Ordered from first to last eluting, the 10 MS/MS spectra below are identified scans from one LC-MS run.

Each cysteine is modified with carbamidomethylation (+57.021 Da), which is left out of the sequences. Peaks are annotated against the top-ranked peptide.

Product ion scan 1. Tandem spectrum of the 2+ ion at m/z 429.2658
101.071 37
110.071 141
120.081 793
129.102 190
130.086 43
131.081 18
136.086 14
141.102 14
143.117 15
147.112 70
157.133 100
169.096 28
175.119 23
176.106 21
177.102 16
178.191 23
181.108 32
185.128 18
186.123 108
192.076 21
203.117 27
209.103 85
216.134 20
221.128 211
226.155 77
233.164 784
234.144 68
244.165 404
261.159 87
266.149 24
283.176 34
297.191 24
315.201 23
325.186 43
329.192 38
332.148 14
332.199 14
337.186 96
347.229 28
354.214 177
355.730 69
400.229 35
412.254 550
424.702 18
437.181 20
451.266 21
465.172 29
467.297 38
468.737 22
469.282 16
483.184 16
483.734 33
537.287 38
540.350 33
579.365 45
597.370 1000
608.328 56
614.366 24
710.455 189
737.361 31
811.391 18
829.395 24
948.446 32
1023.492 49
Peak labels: 597.370 = y6+, 120.081 = imm F, 233.164 = a2+, 412.254 = y4+, 244.165 = y2+, 129.102 = y1-H2O+, 710.455 = y7+, 354.214 = internal GKPA, 186.123 = internal GK, 261.159 = b2+, 226.155 = y2-H2O+, 147.112 = y1+, 355.730 = y7++, 130.086 = y1-NH3+, 283.176 = internal GKP, 540.350 = y5+, 169.096 = internal PA, 266.149 = internal PAP, 297.191 = y3-H2O+, 614.366 = b6+, 315.201 = y3+, 141.102 = internal PA-CO
Peptide matches:
1) FIGKPAPK | firm, 99%

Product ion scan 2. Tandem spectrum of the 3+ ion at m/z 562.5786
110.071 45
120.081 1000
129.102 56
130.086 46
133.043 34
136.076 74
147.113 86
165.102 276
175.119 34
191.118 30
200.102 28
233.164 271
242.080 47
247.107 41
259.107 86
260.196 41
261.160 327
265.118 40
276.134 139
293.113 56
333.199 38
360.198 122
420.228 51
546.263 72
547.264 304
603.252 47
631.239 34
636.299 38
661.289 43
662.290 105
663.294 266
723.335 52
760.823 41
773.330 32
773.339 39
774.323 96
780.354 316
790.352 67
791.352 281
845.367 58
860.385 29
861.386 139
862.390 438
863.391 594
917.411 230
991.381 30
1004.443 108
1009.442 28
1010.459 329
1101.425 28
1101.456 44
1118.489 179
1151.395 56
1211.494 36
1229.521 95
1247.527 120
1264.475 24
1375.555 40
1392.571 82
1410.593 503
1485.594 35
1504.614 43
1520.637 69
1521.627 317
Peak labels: 120.081 = imm F, 1410.593 = y12+, 780.354 = y7+, 917.411 = y8+, 1118.489 = y10+, 276.134 = b2+, 1247.527 = y11+, 1004.443 = y9+, 1229.521 = y11-H2O+, 259.107 = b2-NH3+, 147.113 = y1+, 1392.571 = y12-H2O+, 136.076 = imm Y, 1520.637 = y13-H2O+, 293.113 = internal YE, 129.102 = y1-H2O+, 723.335 = y6+, 420.228 = y3+, 130.086 = y1-NH3+, 110.071 = imm H, 1101.456 = y10-NH3+, 760.823 = y13-H2O++, 260.196 = y2+, 265.118 = internal YE-CO, 636.299 = y5+, 133.043 = imm C(cam)
Peptide matches:
1) FQYENSHGSSECIK | firm, 99%

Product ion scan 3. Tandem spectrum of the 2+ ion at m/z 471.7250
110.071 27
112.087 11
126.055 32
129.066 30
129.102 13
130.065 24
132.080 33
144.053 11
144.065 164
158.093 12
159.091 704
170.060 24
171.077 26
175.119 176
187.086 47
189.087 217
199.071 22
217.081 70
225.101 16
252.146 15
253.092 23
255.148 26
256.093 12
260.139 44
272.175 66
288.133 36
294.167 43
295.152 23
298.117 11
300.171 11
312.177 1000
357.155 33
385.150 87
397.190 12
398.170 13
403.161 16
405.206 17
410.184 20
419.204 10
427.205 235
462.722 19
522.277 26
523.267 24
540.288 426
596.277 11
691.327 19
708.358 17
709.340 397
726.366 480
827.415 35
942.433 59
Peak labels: 312.177 = y2+, 159.091 = imm W, 726.366 = y5+, 540.288 = y4+, 709.340 = y5-NH3+, 427.205 = y3+, 189.087 = a2+, 175.119 = y1+, 385.150 = b3-H2O+, 217.081 = b2+, 272.175 = internal WL-CO, 260.139 = internal TW-CO, 294.167 = y2-H2O+, 288.133 = internal TW, 827.415 = y6+, 110.071 = imm H, 522.277 = y4-H2O+, 523.267 = y4-NH3+, 253.092 = internal DH, 295.152 = y2-NH3+, 199.071 = b2-H2O+, 462.722 = parent-H2O++, 708.358 = y5-H2O+, 405.206 = y6-H2O++, 403.161 = b3+, 158.093 = y1-NH3+, 300.171 = internal WL, 112.087 = imm R-NH3
Peptide matches:
1) DTWLDHR | firm, 99%

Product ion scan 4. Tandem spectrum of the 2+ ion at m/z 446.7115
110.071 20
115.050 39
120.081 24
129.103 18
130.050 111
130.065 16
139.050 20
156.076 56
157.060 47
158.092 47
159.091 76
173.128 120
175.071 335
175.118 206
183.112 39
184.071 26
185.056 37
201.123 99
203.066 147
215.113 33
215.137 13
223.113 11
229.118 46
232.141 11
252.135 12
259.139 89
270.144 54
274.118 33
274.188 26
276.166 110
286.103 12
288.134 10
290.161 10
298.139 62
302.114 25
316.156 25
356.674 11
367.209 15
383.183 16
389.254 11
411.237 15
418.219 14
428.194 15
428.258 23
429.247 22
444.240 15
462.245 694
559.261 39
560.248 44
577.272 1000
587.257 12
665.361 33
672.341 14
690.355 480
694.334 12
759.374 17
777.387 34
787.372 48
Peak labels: 577.272 = y4+, 462.245 = y3+, 690.355 = y5+, 175.071 = a2+, 175.118 = y1+, 203.066 = b2+, 173.128 = internal SL-CO, 276.166 = y2+, 201.123 = internal SL, 259.139 = y2-NH3+, 159.091 = imm W, 298.139 = b3-H2O+, 158.092 = y1-NH3+, 229.118 = internal LD, 560.248 = y4-NH3+, 183.112 = internal SL-H2O, 559.261 = y4-H2O+, 185.056 = b2-H2O+, 777.387 = y6+, 274.118 = internal DW-CO, 302.114 = internal DW, 759.374 = y6-H2O+, 672.341 = y5-H2O+, 288.134 = internal WT
Peptide matches:
1) DSLDWTR | firm, 99%

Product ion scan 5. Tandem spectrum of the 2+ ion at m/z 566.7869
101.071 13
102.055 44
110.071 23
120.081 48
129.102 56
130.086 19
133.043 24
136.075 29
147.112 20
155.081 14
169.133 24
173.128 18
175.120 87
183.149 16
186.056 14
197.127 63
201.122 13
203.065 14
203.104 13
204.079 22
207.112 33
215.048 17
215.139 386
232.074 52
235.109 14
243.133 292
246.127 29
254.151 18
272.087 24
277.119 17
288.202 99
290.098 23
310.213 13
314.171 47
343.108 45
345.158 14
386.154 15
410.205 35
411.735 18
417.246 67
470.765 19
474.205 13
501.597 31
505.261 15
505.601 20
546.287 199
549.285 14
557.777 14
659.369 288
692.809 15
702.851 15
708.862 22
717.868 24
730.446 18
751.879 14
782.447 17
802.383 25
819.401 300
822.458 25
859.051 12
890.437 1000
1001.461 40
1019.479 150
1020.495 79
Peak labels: 890.437 = y7+, 215.139 = a2+, 819.401 = y6+, 243.133 = b2+, 659.369 = y5+, 546.287 = y4+, 1019.479 = y8+, 288.202 = y2+, 175.120 = y1+, 417.246 = y3+, 232.074 = internal AC, 314.171 = b3+, 102.055 = imm E, 1001.461 = y8-H2O+, 410.205 = y6++, 802.383 = y6-NH3+, 133.043 = imm C(cam), 204.079 = internal AC-CO, 345.158 = internal ACL, 557.777 = parent-H2O++, 474.205 = b4+
Peptide matches:
1) LEACLEELR | firm, 99%

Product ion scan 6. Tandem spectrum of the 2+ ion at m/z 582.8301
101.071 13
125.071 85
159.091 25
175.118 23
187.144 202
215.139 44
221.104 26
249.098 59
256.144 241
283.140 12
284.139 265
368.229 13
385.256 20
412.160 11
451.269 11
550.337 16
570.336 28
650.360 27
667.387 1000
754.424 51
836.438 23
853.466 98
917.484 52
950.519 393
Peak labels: 667.387 = y6+, 950.519 = y8+, 284.139 = internal PW, 256.144 = internal PW-CO, 187.144 = a2+, 853.466 = y7+, 215.139 = b2+, 570.336 = y5+, 650.360 = y6-NH3+, 159.091 = imm W, 836.438 = y7-NH3+, 175.118 = y1+, 385.256 = y3+, 368.229 = y3-NH3+, 101.071 = imm Q, 283.140 = internal PGQ
Peptide matches:
1) TLPWPGQPIR | firm, 99%

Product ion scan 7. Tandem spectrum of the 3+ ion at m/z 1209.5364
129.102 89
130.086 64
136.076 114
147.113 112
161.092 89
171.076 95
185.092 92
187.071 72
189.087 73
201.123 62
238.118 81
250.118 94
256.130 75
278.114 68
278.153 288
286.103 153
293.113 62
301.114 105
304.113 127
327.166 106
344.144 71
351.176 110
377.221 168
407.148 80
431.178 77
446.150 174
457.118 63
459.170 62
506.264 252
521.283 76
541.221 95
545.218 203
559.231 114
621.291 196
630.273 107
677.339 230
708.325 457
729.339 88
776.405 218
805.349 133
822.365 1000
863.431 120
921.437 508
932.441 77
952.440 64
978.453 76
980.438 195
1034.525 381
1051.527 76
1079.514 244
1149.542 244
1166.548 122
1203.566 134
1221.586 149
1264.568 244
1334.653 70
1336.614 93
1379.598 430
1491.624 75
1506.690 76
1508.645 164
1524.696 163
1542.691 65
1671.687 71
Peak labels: 822.365 = y7+, 921.437 = y8+, 708.325 = y6+, 1379.598 = y12+, 1034.525 = y9+, 278.153 = y2+, 506.264 = y4+, 1079.514 = b11+, 1149.542 = y10+, 1264.568 = y11+, 621.291 = y5+, 980.438 = b10+, 446.150 = internal NSDE, 377.221 = y3+, 1508.645 = y13+, 1524.696 = b16-H2O+, 286.103 = b3-H2O+, 805.349 = y7-NH3+, 304.113 = b3+, 1166.548 = b12+, 136.076 = imm Y, 559.231 = b6+, 147.113 = y1+, 351.176 = internal VNH, 630.273 = b7+, 327.166 = internal PSAA, 301.114 = internal GEN, 171.076 = b2-H2O+, 541.221 = b6-H2O+, 250.118 = internal NY-CO, 1336.614 = b14-H2O+, 185.092 = internal PS, 161.092 = a2+, 129.102 = y1-H2O+, 729.339 = b8+, 238.118 = internal PSA-H2O, 431.178 = internal SDEV, 978.453 = b20++, 1491.624 = y13-NH3+, 256.130 = internal PSA, 189.087 = b2+, 187.071 = internal GE, 344.144 = internal DDL, 1671.687 = y14+, 278.114 = internal NY, 1542.691 = b16+, 130.086 = y1-NH3+, 459.170 = internal DDDL, 293.113 = internal YE, 201.123 = internal SL
Peptide matches:
1) TSDPSAAVNHVSSTTSLGENYEDDDLVNSDEVMK | firm, 99%

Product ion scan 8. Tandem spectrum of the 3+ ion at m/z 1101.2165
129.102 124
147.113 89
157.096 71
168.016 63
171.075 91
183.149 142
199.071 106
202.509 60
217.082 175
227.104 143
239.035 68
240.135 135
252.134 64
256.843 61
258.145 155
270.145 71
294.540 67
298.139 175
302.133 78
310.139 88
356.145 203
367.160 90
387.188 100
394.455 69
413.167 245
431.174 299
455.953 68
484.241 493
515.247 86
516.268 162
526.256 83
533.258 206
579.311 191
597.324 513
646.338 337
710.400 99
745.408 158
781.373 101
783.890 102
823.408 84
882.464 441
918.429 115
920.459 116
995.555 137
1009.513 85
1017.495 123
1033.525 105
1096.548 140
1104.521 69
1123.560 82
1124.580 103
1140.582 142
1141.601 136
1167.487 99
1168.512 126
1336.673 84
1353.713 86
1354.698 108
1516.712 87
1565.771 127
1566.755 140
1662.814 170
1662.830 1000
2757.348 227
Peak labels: 1662.830 = y14+, 597.324 = internal PEEKL, 484.241 = internal PEEK, 882.464 = y7+, 646.338 = y5+, 431.174 = b4+, 413.167 = b4-H2O+, 533.258 = y4+, 356.145 = internal PEE, 217.082 = b2+, 298.139 = b3-H2O+, 745.408 = y6+, 258.145 = y2-H2O+, 227.104 = internal PE, 1140.582 = b10+, 995.555 = y8+, 1565.771 = y13+, 129.102 = y1-H2O+, 199.071 = b2-H2O+, 1124.580 = y9+, 387.188 = y3-NH3+, 147.113 = y1+, 310.139 = internal PPD, 515.247 = y4-H2O+, 1353.713 = y11+, 823.408 = y14-NH3++, 1336.673 = y11-NH3+, 526.256 = b5-H2O+, 1123.560 = b10-NH3+, 302.133 = internal SVD
Peptide matches:
1) ESVDLPEEKLPISDSPPDTQEIHVIEQEK | good, 90%

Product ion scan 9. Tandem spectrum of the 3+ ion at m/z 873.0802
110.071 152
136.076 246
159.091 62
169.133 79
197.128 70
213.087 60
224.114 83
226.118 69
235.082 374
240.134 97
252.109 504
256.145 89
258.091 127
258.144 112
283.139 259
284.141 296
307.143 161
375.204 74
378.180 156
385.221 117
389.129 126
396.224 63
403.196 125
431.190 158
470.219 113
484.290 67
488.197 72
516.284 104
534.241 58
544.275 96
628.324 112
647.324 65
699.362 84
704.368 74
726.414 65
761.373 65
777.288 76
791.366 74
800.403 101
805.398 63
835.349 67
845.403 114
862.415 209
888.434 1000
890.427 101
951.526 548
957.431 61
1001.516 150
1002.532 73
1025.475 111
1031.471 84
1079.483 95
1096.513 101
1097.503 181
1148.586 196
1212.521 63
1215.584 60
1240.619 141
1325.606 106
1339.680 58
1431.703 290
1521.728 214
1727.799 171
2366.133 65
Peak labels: 951.526 = y8+, 136.076 = imm Y, 1727.799 = y15+, 110.071 = imm H, 1240.619 = y11+, 389.129 = internal PCM, 403.196 = b4-H2O+, 385.221 = y3+, 470.219 = internal PWW, 258.144 = b3+, 890.427 = b7+, 240.134 = b3-H2O+, 704.368 = internal PQLEVH, 488.197 = internal PCMV, 484.290 = y4+, 726.414 = y6+, 159.091 = imm W, 957.431 = y16++, 1339.680 = y12+
Peptide matches:
1) VGTYPWWPCMVSSDPQLEVHTK | good, 90%

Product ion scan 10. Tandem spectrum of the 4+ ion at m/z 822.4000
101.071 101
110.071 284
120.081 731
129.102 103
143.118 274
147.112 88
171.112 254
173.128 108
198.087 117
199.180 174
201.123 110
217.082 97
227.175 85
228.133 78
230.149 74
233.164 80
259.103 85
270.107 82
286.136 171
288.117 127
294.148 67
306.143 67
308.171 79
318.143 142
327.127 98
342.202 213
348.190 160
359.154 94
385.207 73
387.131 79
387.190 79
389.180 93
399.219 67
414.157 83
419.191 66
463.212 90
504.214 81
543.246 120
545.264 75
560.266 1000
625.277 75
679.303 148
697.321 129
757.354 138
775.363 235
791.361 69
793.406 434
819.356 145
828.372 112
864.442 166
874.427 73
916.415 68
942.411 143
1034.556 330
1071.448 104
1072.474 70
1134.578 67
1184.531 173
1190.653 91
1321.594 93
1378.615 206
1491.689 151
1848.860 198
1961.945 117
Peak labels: 560.266 = y5+, 120.081 = imm F, 110.071 = imm H, 143.118 = a2+, 171.112 = b2+, 775.363 = b8-H2O+, 1378.615 = y12+, 1848.860 = y17+, 1184.531 = y10+, 348.190 = y3+, 1491.689 = y13+, 679.303 = y6-H2O+, 942.411 = y8+, 697.321 = y6+, 288.117 = internal ATD, 543.246 = y5-NH3+, 1961.945 = y18+, 828.372 = y7+, 201.123 = internal TV, 173.128 = internal TV-CO, 1071.448 = y9+, 129.102 = y1-H2O+, 101.071 = imm Q, 327.127 = internal PDN, 217.082 = internal TD, 359.154 = internal ATDA, 1321.594 = y11+, 463.212 = y4+, 147.112 = y1+, 259.103 = internal GNS, 414.157 = internal PDNS, 270.107 = internal ATD-H2O, 308.171 = internal LGH, 387.190 = b4+, 228.133 = internal VQ, 545.264 = b6+, 874.427 = b9-H2O+, 916.415 = y17-NH3++, 306.143 = internal ASF
Peptide matches:
1) VATDASFTVQSAFLGNSVLGHLENMHPDNSK | firm, 99%

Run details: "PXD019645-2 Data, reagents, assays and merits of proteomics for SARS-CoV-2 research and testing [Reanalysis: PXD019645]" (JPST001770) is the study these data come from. Protease used: trypsin. Mass spectrometer: Orbitrap Fusion Lumos.